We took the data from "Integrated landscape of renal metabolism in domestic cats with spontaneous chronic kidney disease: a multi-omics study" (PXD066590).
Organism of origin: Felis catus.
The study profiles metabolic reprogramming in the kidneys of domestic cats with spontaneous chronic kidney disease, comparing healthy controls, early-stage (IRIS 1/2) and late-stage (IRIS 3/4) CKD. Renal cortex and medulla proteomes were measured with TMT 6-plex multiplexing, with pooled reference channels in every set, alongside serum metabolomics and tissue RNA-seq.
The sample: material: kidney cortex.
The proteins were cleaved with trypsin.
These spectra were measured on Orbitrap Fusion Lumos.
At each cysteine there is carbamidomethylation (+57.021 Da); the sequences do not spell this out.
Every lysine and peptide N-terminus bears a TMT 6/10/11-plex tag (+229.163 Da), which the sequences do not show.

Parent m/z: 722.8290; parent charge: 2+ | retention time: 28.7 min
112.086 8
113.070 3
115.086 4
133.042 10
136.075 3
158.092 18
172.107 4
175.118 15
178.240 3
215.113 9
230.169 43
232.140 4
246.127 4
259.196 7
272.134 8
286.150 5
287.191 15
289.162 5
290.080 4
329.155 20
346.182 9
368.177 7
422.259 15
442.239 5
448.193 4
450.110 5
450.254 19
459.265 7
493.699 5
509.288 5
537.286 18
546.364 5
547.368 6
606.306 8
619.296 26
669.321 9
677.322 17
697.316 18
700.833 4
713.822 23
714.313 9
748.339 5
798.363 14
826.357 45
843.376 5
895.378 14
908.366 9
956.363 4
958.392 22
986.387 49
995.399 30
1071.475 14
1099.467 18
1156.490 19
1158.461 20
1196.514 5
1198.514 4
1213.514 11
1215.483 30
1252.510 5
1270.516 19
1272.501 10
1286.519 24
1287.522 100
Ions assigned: {"175.118": "y1 +R", "232.140": "y2 +G", "289.162": "y3 +G", "346.182": "y4 +G", "459.265": "y5 +L", "619.296": "y6 +C", "748.339": "y7 +E", "908.366": "y8 +C", "995.399": "y9 +S", "1158.461": "y10 +Y", "287.191": "b1 +G", "450.254": "b2 +Y", "537.286": "b3 +S", "697.316": "b4 +C", "826.357": "b5 +E", "986.387": "b6 +C", "1099.467": "b7 +L", "1156.490": "b8 +G", "1213.514": "b9 +G", "158.092": "y1-NH3", "215.113": "y2-NH3", "272.134": "y3-NH3", "329.155": "y4-NH3", "442.239": "y5-NH3", "259.196": "a1", "422.259": "a2", "509.288": "a3", "669.321": "a4", "798.363": "a5", "958.392": "a6", "1071.475": "a7", "713.822": "p-H2O 2+", "714.313": "p-NH3 2+", "290.080": "int(CE)", "450.110": "int(CEC)", "112.086": "imm R-NH3", "133.042": "imm C(cam)", "136.075": "imm Y", "230.169": "intact tag"}
Best match: GYSCECLGGGR [near certain, 99%]
Mods: only the fixed ones
Precursor mass error: -0.2 ppm
Matched intensity: 67%
Source protein: 14 kDa phosphohistidine phosphatase (PHPT1, A0ABI8AJE9)
Protein positions: 68-78
Taxon: Felis catus
Precursor neutral mass: 1443.643 Da